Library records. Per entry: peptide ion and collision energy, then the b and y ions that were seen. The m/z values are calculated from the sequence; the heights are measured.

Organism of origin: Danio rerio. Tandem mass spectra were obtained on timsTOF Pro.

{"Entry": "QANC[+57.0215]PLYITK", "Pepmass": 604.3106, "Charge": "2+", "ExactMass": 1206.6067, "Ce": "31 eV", "peakList": [[248.160, 23.1, "y(2)"], [314.146, 39.2, "b(3)"], [361.245, 82.3, "y(3)"], [474.177, 20.8, "b(4)"], [524.308, 100.0, "y(4)"], [637.392, 23.1, "y(5)"], [684.313, 18.5, "b(6)"], [734.445, 98.4, "y(6)"], [894.475, 38.5, "y(7)"], [960.461, 27.7, "b(8)"], [1008.518, 29.2, "y(8)"], [1079.555, 6.9, "y(9)"]]}

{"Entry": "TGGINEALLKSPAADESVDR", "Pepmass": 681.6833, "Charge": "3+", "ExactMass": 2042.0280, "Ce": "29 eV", "peakList": [[216.098, 17.6, "b(3)"], [329.182, 31.4, "b(4)"], [389.214, 4.3, "y(3)"], [431.699, 14.3, "y(8)++"], [443.225, 45.7, "b(5)"], [476.246, 54.3, "y(4)"], [480.225, 91.4, "y(9)++"], [499.287, 21.9, "b(10)++"], [523.741, 66.2, "y(10)++"], [542.803, 13.8, "b(11)++"], [572.267, 14.8, "b(6)"], [587.789, 69.5, "y(11)++"], [591.330, 35.2, "b(12)++"], [605.289, 39.5, "y(5)"], [626.848, 19.5, "b(13)++"], [643.305, 23.8, "b(7)"], [644.331, 46.7, "y(12)++"], [662.367, 32.4, "b(14)++"], [700.873, 30.5, "y(13)++"], [720.316, 71.4, "y(6)"], [736.391, 93.3, "y(14)++"], [756.389, 27.1, "b(8)"], [784.402, 22.4, "b(16)++"], [791.353, 28.1, "y(7)"], [800.912, 31.9, "y(15)++"], [857.934, 100.0, "y(16)++"], [862.390, 51.9, "y(8)"], [869.473, 20.9, "b(9)"], [914.476, 29.5, "y(17)++"], [934.965, 43.8, "b(19)++"], [942.987, 61.9, "y(18)++"], [959.443, 31.0, "y(9)"], [971.497, 50.5, "y(19)++"], [997.568, 17.6, "b(10)"], [1046.475, 29.5, "y(10)"], [1084.600, 12.9, "b(11)"], [1174.570, 17.1, "y(11)"]]}

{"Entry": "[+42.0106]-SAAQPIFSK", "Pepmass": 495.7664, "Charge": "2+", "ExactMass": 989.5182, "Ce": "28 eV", "peakList": [[201.087, 14.9, "b(2)"], [234.145, 13.6, "y(2)"], [272.124, 19.5, "b(3)"], [381.213, 100.0, "y(3)"], [400.183, 12.7, "b(4)"], [494.297, 23.1, "y(4)"], [497.235, 14.5, "b(5)"], [591.350, 88.2, "y(5)"], [719.409, 42.1, "y(6)"], [790.446, 33.9, "y(7)"], [861.483, 10.4, "y(8)"]]}

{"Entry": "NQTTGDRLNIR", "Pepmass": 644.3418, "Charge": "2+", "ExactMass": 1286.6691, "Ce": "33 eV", "peakList": [[243.109, 100.0, "b(2)"], [288.203, 60.3, "y(2)"], [344.156, 69.9, "b(3)"], [402.246, 42.5, "y(3)"], [515.330, 56.2, "y(4)"], [617.253, 90.4, "b(6)"], [671.431, 79.4, "y(5)"], [773.354, 19.2, "b(7)"], [843.480, 42.5, "y(7)"], [886.438, 30.1, "b(8)"], [944.527, 15.1, "y(8)"], [1000.481, 35.6, "b(9)"], [1045.575, 39.7, "y(9)"], [1113.565, 17.8, "b(10)"]]}

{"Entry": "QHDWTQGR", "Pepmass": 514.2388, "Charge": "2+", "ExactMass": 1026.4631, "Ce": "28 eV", "peakList": [[232.140, 12.8, "y(2)"], [266.125, 10.4, "b(2)"], [360.199, 35.9, "y(3)"], [461.247, 100.0, "y(4)"], [647.326, 62.6, "y(5)"], [762.353, 54.2, "y(6)"], [853.359, 3.8, "b(7)"], [899.412, 10.4, "y(7)"]]}

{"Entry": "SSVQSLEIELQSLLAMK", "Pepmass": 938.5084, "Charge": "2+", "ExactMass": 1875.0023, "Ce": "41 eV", "peakList": [[274.140, 56.7, "b(3)"], [349.190, 100.0, "y(3)"], [402.198, 20.3, "b(4)"], [489.230, 33.8, "b(5)"], [575.359, 14.9, "y(5)"], [602.314, 44.6, "b(6)"], [662.391, 66.2, "y(6)"], [731.357, 55.4, "b(7)"], [790.449, 27.0, "y(7)"], [844.441, 54.1, "b(8)"], [973.484, 12.2, "b(9)"], [1032.576, 97.3, "y(9)"], [1086.568, 14.9, "b(10)"], [1145.660, 13.5, "y(10)"], [1274.702, 35.1, "y(11)"]]}

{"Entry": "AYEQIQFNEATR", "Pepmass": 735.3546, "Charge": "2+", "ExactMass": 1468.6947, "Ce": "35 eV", "peakList": [[235.108, 16.7, "b(2)"], [276.167, 28.2, "y(2)"], [347.204, 42.9, "y(3)"], [364.150, 27.6, "b(3)"], [476.246, 19.2, "y(4)"], [492.209, 39.7, "b(4)"], [590.289, 7.0, "y(5)"], [605.293, 53.9, "b(5)"], [733.352, 14.7, "b(6)"], [737.358, 44.2, "y(6)"], [865.416, 100.0, "y(7)"], [880.420, 21.2, "b(7)"], [978.500, 73.7, "y(8)"], [994.463, 12.8, "b(8)"], [1106.559, 16.0, "y(9)"], [1123.505, 12.2, "b(9)"], [1235.601, 20.5, "y(10)"]]}

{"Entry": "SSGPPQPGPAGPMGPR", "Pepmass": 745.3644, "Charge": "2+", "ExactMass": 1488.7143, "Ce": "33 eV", "peakList": [[329.146, 31.2, "b(4)"], [329.193, 92.5, "y(3)"], [554.257, 100.0, "b(6)"], [557.286, 76.4, "y(5)"], [614.308, 37.6, "y(6)"], [651.310, 28.0, "b(7)"], [708.331, 41.9, "b(8)"], [782.398, 47.3, "y(8)"], [933.442, 24.7, "b(11)"], [936.472, 67.7, "y(10)"], [1064.531, 34.4, "y(11)"], [1161.583, 22.6, "y(12)"], [1218.557, 36.5, "b(14)"]]}

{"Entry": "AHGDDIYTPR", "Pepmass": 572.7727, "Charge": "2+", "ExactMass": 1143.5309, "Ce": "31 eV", "peakList": [[209.103, 41.0, "b(2)"], [266.125, 44.8, "b(3)"], [272.172, 65.7, "y(2)"], [373.219, 32.8, "y(3)"], [381.152, 41.0, "b(4)"], [496.179, 44.8, "b(5)"], [536.283, 69.4, "y(4)"], [609.263, 28.4, "b(6)"], [649.367, 100.0, "y(5)"], [764.394, 13.4, "y(6)"], [772.326, 26.9, "b(7)"], [873.374, 16.4, "b(8)"], [879.421, 23.1, "y(7)"], [936.442, 76.9, "y(8)"], [1073.501, 10.4, "y(9)"]]}